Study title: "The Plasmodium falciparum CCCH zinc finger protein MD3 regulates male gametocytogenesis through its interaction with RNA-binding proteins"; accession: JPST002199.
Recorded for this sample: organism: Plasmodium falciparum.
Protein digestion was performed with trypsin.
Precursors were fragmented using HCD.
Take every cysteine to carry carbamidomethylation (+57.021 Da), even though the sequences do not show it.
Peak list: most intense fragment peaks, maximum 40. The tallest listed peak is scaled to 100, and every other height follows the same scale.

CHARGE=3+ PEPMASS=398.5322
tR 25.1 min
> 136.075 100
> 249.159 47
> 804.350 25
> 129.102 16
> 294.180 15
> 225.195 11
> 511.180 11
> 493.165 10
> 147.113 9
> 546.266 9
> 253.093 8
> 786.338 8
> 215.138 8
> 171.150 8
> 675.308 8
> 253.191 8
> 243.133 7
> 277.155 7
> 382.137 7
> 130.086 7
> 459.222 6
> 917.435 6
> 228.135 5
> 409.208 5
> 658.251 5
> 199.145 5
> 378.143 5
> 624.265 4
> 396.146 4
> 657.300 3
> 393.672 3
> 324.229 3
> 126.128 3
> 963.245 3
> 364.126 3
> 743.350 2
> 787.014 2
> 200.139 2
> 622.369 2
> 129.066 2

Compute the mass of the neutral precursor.
The m/z less the proton mass (1.00728), all multiplied by 3, is 1192.575 Da.

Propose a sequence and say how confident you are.
1. LYIEEHDFK | almost certain

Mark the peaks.
Y immonium at 136.075, a2 at 249.159, y6 at 804.350, y1-H2O at 129.102, y2 at 294.180, internal-EEHD at 511.180, y1 at 147.113, y4 at 546.266, internal-HD at 253.093, y6-H2O at 786.338, internal-IE-CO at 215.138, y5 at 675.308, internal-IE at 243.133, b2 at 277.155, internal-EHD at 382.137, y1-NH3 at 130.086, y7²⁺ at 459.222, y7 at 917.435, y3 at 409.208, y5-H2O at 657.300, y6-H2O²⁺ at 393.672, internal-EHD-H2O at 364.126